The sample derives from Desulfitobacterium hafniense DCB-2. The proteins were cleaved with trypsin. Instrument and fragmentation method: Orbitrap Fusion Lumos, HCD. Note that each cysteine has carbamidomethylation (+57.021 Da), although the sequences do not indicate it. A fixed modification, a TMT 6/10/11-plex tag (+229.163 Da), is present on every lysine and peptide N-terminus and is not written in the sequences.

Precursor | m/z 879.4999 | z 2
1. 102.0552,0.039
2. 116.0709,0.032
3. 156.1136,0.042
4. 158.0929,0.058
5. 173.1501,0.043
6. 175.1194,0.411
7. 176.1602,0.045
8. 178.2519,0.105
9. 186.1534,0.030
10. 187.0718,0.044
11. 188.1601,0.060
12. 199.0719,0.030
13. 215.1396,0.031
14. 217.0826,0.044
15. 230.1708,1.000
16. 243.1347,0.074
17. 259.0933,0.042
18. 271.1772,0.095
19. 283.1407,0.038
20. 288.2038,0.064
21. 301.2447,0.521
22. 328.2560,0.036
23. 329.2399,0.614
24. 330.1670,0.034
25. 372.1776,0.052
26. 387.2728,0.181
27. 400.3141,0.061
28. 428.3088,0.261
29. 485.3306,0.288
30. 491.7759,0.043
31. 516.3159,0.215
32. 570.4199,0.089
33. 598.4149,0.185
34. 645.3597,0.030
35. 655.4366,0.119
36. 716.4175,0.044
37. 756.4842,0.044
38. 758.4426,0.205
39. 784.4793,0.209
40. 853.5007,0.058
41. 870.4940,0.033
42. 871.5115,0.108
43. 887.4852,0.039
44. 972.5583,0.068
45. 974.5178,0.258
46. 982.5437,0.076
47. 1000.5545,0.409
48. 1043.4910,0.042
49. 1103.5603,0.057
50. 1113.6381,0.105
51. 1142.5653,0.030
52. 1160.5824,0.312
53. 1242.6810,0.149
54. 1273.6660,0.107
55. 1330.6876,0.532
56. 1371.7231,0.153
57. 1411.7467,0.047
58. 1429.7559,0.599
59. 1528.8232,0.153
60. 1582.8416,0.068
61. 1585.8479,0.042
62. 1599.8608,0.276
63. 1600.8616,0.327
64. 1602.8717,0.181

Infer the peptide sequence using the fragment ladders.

With a charge of 2+, the precursor at m/z 879.4999 amounts to 1756.985 Da as a neutral molecule.

y ladder as read from the C-terminus, with water plus a proton (19.018) as the base:
y1 175.1194: +156.1016 = R
y2 288.2038: +113.0844 = L/I
y3 387.2728: +99.0690 = V
y4 516.3159: +129.0431 = E
y5 645.3597: +129.0438 = E
y6 758.4426: +113.0829 = L/I
y7 887.4852: +129.0426 = E
y8 974.5178: +87.0326 = S
y9 1103.5603: +129.0425 = E
y10 1160.5824: +57.0221 = G
y11 1273.6660: +113.0836 = L/I
y12 1330.6876: +57.0216 = G
y13 1429.7559: +99.0683 = V
From: last y ion; to: whole peptide (MH+); difference: 328.24 = V with the terminal +229.16

The b series goes from the N-terminus, and its starting value is a proton (1.007):
b1 329.2399: +328.2326 = V with the terminal +229.16
b2 428.3088: +99.0689 = V
b3 485.3306: +57.0218 = G
b4 598.4149: +113.0843 = L/I
b5 655.4366: +57.0217 = G
b6 784.4793: +129.0427 = E
b7 871.5115: +87.0322 = S
b8 1000.5545: +129.0430 = E
b9 1113.6381: +113.0836 = L/I
b10 1242.6810: +129.0429 = E
b11 1371.7231: +129.0421 = E
MH+ - H2O - last b ion: 368.26 = an unassigned stretch

The peptide in the match is VVGLGESELEEVLR, at 1756.977 Da by calculation. These steps cannot tell L from I.

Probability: 0.99
Identified fragments:
102.0552 → immonium E
158.0929 → y1-NH3
175.1194 → y1
187.0718 → internal-GE
199.0719 → internal-ES-H2O
215.1396 → internal-EL-CO
217.0826 → internal-ES
230.1708 → cleaved tag
243.1347 → internal-EL
259.0933 → internal-EE
271.1772 → y2-NH3
288.2038 → y2
301.2447 → a1
329.2399 → b1
330.1670 → internal-SEL
372.1776 → internal-ELE
387.2728 → y3
400.3141 → a2
428.3088 → b2
485.3306 → b3
516.3159 → y4
570.4199 → a4
598.4149 → b4
645.3597 → y5
655.4366 → b5
756.4842 → a6
758.4426 → y6
784.4793 → b6
853.5007 → b7-H2O
870.4940 → p-H2O 2+
871.5115 → b7
887.4852 → y7
972.5583 → a8
974.5178 → y8
982.5437 → b8-H2O
1000.5545 → b8
1103.5603 → y9
1113.6381 → b9
1142.5653 → y10-H2O
1160.5824 → y10
1242.6810 → b10
1273.6660 → y11
1330.6876 → y12
1371.7231 → b11
1411.7467 → y13-H2O
1429.7559 → y13